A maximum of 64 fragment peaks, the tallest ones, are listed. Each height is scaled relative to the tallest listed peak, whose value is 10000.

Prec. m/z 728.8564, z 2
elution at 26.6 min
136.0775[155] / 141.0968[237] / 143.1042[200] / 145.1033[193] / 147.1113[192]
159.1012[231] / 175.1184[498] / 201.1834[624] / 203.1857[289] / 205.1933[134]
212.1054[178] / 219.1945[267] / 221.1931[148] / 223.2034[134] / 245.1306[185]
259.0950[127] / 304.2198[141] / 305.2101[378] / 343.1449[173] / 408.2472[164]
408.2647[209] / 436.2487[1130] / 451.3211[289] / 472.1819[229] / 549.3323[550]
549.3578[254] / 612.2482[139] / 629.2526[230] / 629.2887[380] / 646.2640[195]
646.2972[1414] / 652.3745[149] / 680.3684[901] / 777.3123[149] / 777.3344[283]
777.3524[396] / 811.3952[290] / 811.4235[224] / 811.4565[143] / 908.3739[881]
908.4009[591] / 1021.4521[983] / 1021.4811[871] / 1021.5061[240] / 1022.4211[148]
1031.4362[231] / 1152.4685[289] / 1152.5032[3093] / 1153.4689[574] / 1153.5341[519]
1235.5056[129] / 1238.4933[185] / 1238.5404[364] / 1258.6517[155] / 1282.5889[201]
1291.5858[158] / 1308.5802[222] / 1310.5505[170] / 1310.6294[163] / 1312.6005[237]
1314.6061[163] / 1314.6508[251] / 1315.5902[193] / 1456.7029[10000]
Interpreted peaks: y1 175.1184; y6 646.2972; y7 777.3344; y8 908.3739; y9 1021.4521; b1 436.2487; b2 549.3323; b3 680.3684; b4 811.4235; b8 1153.5341; b9 1282.5889; a1 408.2647; a3 652.3745; precursor 1456.7029; int. PGGME 472.1819; whole tag 305.2101
Suggested sequence: [iTRAQ8plex]-MLMMPGGMER
Estimated confidence: 0.99
Mods: an iTRAQ 8-plex tag on the N-terminus; Elemental formula: C53[13C]7H105N16[15N]O16S4; Precursor mass error: -2.1 ppm; Order not fixed by the main ion series: P5-M8

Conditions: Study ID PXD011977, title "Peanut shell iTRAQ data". Sample organism: Arachis hypogaea. Sample details: run type: fraction series; material: shell; extract: high-pH reversed-phase peptide fraction; itraq channels: mixed treatment conditions. The protease used was trypsin. The instrument in this experiment was TripleTOF 5600.